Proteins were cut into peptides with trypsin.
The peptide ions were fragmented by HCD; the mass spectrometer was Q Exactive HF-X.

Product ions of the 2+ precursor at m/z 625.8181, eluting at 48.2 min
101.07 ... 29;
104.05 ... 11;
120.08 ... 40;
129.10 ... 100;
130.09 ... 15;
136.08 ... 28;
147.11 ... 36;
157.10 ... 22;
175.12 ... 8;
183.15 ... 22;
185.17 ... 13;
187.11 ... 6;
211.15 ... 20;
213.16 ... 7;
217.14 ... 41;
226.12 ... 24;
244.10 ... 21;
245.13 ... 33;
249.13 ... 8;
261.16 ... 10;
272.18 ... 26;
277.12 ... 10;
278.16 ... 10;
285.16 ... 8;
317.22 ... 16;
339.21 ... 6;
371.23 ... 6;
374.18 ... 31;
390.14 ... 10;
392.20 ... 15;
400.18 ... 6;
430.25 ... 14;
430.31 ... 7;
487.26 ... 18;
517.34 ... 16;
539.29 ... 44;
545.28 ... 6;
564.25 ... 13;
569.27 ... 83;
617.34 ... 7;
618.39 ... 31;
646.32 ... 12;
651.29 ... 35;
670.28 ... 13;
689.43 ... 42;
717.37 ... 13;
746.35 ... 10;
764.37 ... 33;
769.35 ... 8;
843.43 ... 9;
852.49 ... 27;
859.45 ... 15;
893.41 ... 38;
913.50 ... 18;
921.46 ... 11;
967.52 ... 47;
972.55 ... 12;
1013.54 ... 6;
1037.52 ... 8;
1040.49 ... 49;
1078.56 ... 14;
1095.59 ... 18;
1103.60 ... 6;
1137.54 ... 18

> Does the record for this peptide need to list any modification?
No.

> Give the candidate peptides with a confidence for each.
IPFELSGDMNK
Assignment confidence: firm, 99%
Next best: none in contention

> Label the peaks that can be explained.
{"147.11": "y1", "261.16": "y2", "392.20": "y3", "564.25": "y5", "651.29": "y6", "764.37": "y7", "893.41": "y8", "1040.49": "y9", "1137.54": "y10", "569.27": "y10(2+)", "211.15": "b2", "487.26": "b4", "129.10": "y1-H2O", "130.09": "y1-NH3", "374.18": "y7-NH3(2+)", "183.15": "a2", "104.05": "immonium M", "120.08": "immonium F"}

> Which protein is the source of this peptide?
histidine kinase (CKN69_02335, A0A2R8A407, Carnobacterium divergens), residues 112 to 122 (shared; other genes: 1).